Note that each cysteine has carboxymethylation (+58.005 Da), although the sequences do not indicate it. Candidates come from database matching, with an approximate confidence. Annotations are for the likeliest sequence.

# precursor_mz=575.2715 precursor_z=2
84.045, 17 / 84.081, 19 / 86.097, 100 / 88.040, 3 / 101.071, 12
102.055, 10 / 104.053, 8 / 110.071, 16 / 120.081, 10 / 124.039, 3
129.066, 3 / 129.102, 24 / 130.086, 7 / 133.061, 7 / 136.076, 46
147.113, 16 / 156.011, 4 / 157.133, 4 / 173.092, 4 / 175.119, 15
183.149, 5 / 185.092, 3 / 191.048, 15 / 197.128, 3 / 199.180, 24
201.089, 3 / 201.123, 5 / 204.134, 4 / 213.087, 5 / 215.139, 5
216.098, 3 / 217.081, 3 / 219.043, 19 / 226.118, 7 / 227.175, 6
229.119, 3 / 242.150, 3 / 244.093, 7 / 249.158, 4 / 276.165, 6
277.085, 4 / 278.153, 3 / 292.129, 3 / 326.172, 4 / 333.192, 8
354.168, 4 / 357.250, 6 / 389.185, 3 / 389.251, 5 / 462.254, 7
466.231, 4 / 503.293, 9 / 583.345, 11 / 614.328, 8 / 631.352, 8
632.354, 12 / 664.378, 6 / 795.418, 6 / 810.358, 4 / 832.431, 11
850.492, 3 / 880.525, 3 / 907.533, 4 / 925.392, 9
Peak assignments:
y1 +K	147.113
y2 +W	333.192
y7	832.431
b2 +GC	219.043
y1-H2O	129.102
y1-NH3	130.086
a2	191.048
immonium K-NH3	84.081
immonium L/I	86.097
Shortlist:
1) GCVGNTNIWK: very likely, 90%
Formula: C49H76N14O16S
Theoretical neutral mass: 1148.5284 Da
Mass error: +0.0 ppm
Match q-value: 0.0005

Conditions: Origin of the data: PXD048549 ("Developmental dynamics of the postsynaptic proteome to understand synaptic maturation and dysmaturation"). The study covers Callithrix jacchus and Mus musculus. Conditions of this sample: health: normal; time: adult; extract: postsynaptic density fraction. The proteins were cleaved with trypsin. Recorded with HCD fragmentation (instrument: Q Exactive HF-X).